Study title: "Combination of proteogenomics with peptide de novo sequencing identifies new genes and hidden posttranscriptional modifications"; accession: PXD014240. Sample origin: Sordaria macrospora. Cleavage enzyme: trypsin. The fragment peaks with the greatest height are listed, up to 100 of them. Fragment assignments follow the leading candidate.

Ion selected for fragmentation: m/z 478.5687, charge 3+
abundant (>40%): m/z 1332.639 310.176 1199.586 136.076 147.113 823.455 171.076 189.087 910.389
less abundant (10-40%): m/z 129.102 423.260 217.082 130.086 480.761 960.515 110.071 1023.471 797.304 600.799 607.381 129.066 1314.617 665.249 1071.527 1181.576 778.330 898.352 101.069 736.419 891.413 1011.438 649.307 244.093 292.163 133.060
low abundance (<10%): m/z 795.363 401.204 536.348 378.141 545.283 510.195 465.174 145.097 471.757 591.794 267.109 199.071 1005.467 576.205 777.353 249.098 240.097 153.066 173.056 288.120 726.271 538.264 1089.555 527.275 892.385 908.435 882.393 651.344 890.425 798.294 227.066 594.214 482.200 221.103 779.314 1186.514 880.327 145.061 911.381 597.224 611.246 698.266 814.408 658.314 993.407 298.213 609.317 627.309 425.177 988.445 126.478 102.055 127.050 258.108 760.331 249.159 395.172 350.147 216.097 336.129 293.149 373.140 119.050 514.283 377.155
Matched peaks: Imm-E (102.055), Imm-H (110.071), y1-H2O (129.102), y1-NH3 (130.086), Imm-Y (136.076), y1 (147.113), a2 (189.087), b2-H2O (199.071), int(DQ-CO) (216.097), b2 (217.082), int(QE-H2O) (240.097), int(DQ) (244.093), int(EH-H2O) (249.098), int(QE) (258.108), int(EH) (267.109), int(SEA) (288.120), y2-H2O (292.163), y2-NH3 (293.149), int(ALL) (298.213), y2 (310.176), int(SEAL) (401.204), y3 (423.260), int(HSEA) (425.177), y8-H2O++ (471.757), y8++ (480.761), int(QEHS) (482.200), int(DQEH) (510.195), y4 (536.348), y9++ (545.283), b5-NH3 (594.214), y10-NH3++ (600.799), y5 (607.381), y10++ (609.317), b5 (611.246), y11-NH3++ (658.314), y6 (736.419), y7 (823.455), b8 (898.352), y8 (960.515), b9 (1011.438), y9 (1089.555), y11 (1332.639)
Putative IDs: {"TDQEHSEALLYK": "high"}
PTMs: none; Elemental formula: C62H96N16O23; Precursor error: +0.6 ppm; Bond coverage: 11 of 11; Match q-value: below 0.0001; Protein: NMDA receptor-regulated protein 1 (SMACR_03026, A0A8S8ZTY5); Residues: 182-193; Species: Sordaria macrospora; Observed mass: 1432.684 Da